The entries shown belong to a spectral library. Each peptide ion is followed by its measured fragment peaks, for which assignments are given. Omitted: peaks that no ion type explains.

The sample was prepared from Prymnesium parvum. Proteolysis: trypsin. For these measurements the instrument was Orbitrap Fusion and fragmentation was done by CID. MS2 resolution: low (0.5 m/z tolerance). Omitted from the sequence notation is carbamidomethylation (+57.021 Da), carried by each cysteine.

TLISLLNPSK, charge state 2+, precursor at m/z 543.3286
187.18	376	a2
215.19	528	b2
270.64	122	y5-H2O++
310.23	137	b3-H2O
313.22	40	y3-H2O
328.22	186	b3
331.24	271	y3
397.34	72	b4-H2O
415.32	97	b4
436.27	150	y8++
445.31	580	y4
510.35	216	b5-H2O
528.33	252	b5
534.24	379	prec-H2O++
558.36	536	y5
623.40	110	b6-H2O
641.43	286	b6
671.41	140	y6
755.52	136	b7
758.45	763	y7
871.54	999	y8
939.63	47	b9
Match confidence: high, 99%

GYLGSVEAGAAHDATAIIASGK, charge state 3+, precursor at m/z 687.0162
221.06	124	b2
291.16	39	y3
334.20	138	b3
362.18	45	y4
391.13	56	b4
460.32	25	b5-H2O
475.37	66	y5
478.23	55	b5
542.30	49	y11++
588.37	68	y6
613.56	319	y13++
641.85	125	y14++
650.27	29	b14++
659.50	49	y7
677.37	95	y15++
736.38	27	b16++
741.88	213	y16++
759.42	31	b8-H2O
760.59	37	y8
777.32	62	b8
791.49	183	y17++
834.89	241	y18++
854.42	132	y19-H2O++
863.45	999	y19++
911.09	117	y20-H2O++
920.02	519	y20++
Match confidence: high, 99%

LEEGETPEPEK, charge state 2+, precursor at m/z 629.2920
215.20	151	a2
226.10	85	b2-NH3
243.19	433	b2
355.24	55	y3-H2O
372.17	141	b3
373.24	343	y3
502.24	79	y4
508.12	86	y9++
540.25	75	b5-H2O
558.23	186	b5
599.30	598	y5
620.32	550	prec-H2O++
641.28	105	b6-H2O
659.41	295	b6
700.38	462	y6
756.40	76	b7
885.46	332	b8
886.48	999	y8
887.38	384	y8 13C
997.43	63	y9-H2O
1015.47	779	y9
1111.50	54	b10
Match confidence: high, 99%